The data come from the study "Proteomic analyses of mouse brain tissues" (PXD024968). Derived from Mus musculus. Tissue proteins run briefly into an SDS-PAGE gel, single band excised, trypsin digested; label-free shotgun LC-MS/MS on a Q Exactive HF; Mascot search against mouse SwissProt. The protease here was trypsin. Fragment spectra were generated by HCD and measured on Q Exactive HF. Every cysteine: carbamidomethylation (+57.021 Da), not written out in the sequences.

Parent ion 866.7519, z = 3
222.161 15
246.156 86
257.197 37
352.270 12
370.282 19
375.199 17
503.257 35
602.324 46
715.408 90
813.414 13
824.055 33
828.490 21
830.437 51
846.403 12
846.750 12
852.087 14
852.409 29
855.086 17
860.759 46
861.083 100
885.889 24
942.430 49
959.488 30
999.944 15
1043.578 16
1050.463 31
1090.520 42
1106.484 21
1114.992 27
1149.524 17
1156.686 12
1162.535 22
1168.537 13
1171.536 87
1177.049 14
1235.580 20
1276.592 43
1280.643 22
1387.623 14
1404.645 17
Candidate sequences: no reliable match